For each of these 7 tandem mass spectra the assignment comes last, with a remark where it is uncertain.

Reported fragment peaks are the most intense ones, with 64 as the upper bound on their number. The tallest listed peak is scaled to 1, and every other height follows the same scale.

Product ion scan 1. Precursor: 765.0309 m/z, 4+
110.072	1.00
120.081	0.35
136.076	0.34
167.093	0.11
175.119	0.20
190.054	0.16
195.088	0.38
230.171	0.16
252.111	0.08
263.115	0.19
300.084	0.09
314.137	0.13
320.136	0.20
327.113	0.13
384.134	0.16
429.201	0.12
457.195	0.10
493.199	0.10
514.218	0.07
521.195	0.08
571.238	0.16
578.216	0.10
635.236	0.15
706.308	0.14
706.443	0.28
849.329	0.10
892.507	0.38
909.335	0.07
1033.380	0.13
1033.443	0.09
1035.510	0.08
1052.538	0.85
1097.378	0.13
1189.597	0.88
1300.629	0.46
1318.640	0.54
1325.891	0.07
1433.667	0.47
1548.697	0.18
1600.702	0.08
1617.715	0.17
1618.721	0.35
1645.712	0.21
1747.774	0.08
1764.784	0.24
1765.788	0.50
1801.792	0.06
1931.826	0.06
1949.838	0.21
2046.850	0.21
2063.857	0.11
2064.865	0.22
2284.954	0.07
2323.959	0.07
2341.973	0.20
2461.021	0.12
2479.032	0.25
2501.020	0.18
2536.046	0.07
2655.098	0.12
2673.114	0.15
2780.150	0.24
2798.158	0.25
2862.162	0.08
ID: not identified

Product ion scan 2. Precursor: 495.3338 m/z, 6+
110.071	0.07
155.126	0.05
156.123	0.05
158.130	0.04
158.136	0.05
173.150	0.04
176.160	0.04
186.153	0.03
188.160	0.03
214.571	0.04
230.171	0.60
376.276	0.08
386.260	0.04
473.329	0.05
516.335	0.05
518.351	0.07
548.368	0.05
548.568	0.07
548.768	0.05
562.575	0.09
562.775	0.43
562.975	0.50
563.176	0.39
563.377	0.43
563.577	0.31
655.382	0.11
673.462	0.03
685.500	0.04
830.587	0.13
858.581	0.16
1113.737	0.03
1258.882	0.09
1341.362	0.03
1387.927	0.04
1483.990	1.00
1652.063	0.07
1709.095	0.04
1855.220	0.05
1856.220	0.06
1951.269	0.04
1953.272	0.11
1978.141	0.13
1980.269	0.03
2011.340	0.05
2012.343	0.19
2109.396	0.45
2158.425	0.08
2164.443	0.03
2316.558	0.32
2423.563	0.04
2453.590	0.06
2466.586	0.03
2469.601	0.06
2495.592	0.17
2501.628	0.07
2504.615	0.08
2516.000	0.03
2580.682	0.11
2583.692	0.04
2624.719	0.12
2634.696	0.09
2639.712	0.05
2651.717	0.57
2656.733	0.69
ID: [TMT6plex]-LSAK[TMT6plex]PPAK[TMT6plex]VEAK[TMT6plex]PK[TMT6plex]K[TMT6plex]
How sure: 90%
Next best: none
PTMs: a TMT 6/10/11-plex tag on the N-terminus, a TMT 6/10/11-plex tag on K4, a TMT 6/10/11-plex tag on K8, a TMT 6/10/11-plex tag on K12, a TMT 6/10/11-plex tag on K14 and a TMT 6/10/11-plex tag on K15 | Mass error: -0.2 ppm | Bond coverage: 7 of 14
Marked peaks: 1483.99 parent^2, 230.17 intact tag, 2109.40 y11, 2012.34 y10, 858.58 b4, 830.59 y3, 2624.72 y14, 1258.88 y5, 376.28 y1, 473.33 a3, 1709.10 b10, 1387.93 y6

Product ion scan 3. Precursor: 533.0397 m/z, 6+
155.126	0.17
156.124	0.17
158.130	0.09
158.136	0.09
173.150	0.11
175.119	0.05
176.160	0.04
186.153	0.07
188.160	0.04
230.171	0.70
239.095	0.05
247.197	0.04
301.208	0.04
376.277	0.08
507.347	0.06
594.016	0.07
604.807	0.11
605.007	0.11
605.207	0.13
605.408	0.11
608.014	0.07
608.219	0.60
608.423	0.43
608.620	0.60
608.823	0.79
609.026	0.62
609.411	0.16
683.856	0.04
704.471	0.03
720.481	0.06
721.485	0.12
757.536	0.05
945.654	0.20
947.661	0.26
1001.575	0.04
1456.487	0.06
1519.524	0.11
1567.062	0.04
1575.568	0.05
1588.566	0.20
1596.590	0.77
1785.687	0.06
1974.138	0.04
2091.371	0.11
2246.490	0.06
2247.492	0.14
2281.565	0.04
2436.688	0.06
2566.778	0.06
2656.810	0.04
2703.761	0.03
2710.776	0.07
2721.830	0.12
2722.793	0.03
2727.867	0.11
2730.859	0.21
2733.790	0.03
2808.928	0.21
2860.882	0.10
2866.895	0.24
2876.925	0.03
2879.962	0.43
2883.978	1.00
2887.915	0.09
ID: [TMT6plex]-AVK[TMT6plex]PK[TMT6plex]AAK[TMT6plex]PK[TMT6plex]VVK[TMT6plex]PK[TMT6plex]
How sure: 25%
Next best: none
Marked peaks: 230.17 intact tag, 947.66 y9-NH3^2, 2247.49 b11-NH3, 376.28 y1, 2436.69 y12, 757.54 b3, 301.21 b1

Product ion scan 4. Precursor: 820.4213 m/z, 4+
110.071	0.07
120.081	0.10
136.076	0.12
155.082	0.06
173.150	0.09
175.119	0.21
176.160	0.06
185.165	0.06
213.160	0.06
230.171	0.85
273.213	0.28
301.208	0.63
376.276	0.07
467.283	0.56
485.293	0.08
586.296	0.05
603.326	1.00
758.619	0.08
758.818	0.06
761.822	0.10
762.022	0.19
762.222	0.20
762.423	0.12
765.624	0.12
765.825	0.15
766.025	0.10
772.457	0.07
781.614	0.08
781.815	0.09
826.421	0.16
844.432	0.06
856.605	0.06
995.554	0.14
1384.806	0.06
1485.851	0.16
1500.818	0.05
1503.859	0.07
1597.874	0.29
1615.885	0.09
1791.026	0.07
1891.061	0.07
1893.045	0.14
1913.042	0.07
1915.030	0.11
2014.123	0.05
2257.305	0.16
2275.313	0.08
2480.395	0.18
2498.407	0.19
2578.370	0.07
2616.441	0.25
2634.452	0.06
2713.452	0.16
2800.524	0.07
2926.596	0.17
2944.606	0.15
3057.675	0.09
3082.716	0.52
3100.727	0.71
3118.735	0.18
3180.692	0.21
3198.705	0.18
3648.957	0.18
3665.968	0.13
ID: [TMT6plex]-APS[Phospho]PGAYK[TMT6plex]TATPPGYK[TMT6plex]PGS[Phospho]PPSFR
How sure: 50%
Next best: [TMT6plex]-APSPGAYK[TMT6plex]TAT[Phospho]PPGYK[TMT6plex]PGS[Phospho]PPSFR, probability 25%; [TMT6plex]-APSPGAYK[TMT6plex]T[Phospho]ATPPGYK[TMT6plex]PGS[Phospho]PPSFR, probability 10%
Marked peaks, assuming the first: 603.33 y5, 230.17 intact tag, 301.21 b1, 467.28 b3-H3PO4, 1597.87 y13-H3PO4, 273.21 a1, 2616.44 y21-H3PO4, 175.12 y1, 2257.31 b16-H3PO4, 826.42 y8-H3PO4, 1485.85 b11-H3PO4, 136.08 imm Y, 120.08 imm F, 772.46 internal PPGYK[TMT6plex], 2578.37 b19-H3PO4, 1384.81 b10-H3PO4, 1500.82 y12-H3PO4, 586.30 y5-NH3

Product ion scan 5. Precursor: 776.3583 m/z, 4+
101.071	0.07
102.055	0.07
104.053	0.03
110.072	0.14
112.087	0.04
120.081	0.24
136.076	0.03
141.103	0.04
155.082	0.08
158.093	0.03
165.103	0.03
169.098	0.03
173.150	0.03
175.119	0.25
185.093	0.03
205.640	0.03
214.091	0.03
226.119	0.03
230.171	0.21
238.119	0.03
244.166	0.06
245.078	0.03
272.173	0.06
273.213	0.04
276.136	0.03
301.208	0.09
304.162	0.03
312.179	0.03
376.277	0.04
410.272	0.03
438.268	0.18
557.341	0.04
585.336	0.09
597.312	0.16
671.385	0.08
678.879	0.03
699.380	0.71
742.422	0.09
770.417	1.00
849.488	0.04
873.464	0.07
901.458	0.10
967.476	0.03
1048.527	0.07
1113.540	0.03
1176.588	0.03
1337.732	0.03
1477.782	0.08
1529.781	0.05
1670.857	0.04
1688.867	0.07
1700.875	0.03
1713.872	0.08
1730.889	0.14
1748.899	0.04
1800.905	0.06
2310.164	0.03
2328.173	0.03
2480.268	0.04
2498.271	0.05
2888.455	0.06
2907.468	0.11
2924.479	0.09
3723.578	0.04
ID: [TMT6plex]-AHFNAMFQPSS[Phospho]PTRRPGFS[Phospho]PTSHR
How sure: 75%
Next best: [TMT6plex]-AHFNAMFQPS[Phospho]SPTRRPGFS[Phospho]PTSHR, probability 15%
Marked peaks, assuming the first: 770.42 b5, 699.38 b4, 175.12 y1, 120.08 imm F, 230.17 intact tag, 438.27 b2, 597.31 y5, 110.07 imm H, 901.46 b6, 585.34 b3, 301.21 b1, 742.42 a5, 671.39 a4, 1477.78 y13-H3PO4, 155.08 internal PG, 1048.53 b7, 873.46 a6, 101.07 imm Q, 273.21 a1, 112.09 imm R-NH3, 557.34 a3, 158.09 y1-NH3, 410.27 a2, 1176.59 b8, 276.14 internal FQ, 967.48 y9-H3PO4, 104.05 imm M, 185.09 internal PS, 312.18 y2, 226.12 internal QP

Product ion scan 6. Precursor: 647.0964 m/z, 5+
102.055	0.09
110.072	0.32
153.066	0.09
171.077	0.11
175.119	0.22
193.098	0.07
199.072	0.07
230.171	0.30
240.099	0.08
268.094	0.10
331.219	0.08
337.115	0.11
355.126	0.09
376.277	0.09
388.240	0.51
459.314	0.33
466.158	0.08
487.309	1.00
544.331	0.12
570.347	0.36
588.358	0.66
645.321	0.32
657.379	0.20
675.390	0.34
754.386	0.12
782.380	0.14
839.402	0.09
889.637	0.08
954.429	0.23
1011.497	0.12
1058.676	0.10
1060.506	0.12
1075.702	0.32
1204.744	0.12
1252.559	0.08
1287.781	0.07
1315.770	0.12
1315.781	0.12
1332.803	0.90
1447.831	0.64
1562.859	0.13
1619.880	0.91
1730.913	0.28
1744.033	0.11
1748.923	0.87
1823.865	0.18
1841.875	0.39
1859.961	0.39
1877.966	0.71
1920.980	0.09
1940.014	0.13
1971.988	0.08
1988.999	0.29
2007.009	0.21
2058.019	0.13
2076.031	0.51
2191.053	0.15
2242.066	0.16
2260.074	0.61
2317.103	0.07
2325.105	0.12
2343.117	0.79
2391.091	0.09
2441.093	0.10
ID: [TMT6plex]-TGVTSTS[Phospho]DS[Phospho]EEEGDDQEGEK[TMT6plex]K[TMT6plex]R
How sure: 70%
Next best: [TMT6plex]-TGVTST[Phospho]SDS[Phospho]EEEGDDQEGEK[TMT6plex]K[TMT6plex]R, probability 25%
Marked peaks, assuming the first: 487.31 b3, 1619.88 y10, 1332.80 y7, 1748.92 y11, 1877.97 y12, 588.36 b4, 1447.83 y8, 388.24 b2, 2076.03 y14-H3PO4, 1859.96 y12-H2O, 570.35 b4-H2O, 675.39 b5, 459.31 a3, 1075.70 y5, 230.17 intact tag, 1989.00 y13-H2O, 1730.91 y11-H2O, 175.12 y1, 2007.01 y13, 657.38 b5-H2O, 2191.05 y15-H3PO4, 1562.86 y9, 1315.77 y7-NH3, 544.33 internal GEK[TMT6plex], 1204.74 y6, 1058.68 y5-NH3, 102.06 imm E, 889.64 y3, 331.22 b1

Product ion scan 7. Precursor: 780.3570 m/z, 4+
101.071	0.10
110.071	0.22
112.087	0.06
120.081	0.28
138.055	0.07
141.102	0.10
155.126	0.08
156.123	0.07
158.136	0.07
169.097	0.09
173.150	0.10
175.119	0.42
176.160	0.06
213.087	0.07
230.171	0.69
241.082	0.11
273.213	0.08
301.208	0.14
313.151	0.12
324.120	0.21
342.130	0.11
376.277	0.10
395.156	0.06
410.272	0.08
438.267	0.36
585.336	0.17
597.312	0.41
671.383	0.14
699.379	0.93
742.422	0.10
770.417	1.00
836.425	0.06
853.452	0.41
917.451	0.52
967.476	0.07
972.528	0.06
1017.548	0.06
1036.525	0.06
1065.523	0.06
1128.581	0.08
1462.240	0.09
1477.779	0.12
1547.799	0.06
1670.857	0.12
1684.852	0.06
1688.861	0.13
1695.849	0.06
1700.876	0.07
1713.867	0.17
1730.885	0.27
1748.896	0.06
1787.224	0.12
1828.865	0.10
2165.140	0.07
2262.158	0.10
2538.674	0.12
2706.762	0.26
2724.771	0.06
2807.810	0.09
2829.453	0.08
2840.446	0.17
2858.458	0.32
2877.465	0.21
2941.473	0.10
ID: [TMT6plex]-AHFNAM[Oxidation]FQPSS[Phospho]PTRRPGFS[Phospho]PTSHR
How sure: 70%
Next best: [TMT6plex]-AHFNAM[Oxidation]FQPS[Phospho]SPTRRPGFS[Phospho]PTSHR, probability 15%
Marked peaks, assuming the first: 770.42 b5, 699.38 b4, 230.17 intact tag, 917.45 b6, 175.12 y1, 853.45 b6-CH4SO, 597.31 y5, 438.27 b2, 120.08 imm F, 110.07 imm H, 585.34 b3, 671.38 a4, 301.21 b1, 1477.78 y13-H3PO4, 313.15 internal QPS, 1828.87 y16-H3PO4, 101.07 imm Q, 742.42 a5, 1128.58 b8-CH4SO, 273.21 a1, 410.27 a2, 967.48 y9-H3PO4, 112.09 imm R-NH3

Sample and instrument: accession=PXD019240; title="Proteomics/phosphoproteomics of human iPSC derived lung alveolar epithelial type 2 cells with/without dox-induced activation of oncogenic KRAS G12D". The sample was obtained from Homo sapiens. Cleaved with trypsin. Run on Q Exactive HF-X. Where isotope peaks gave a fragment's charge, it was converted to its singly charged m/z.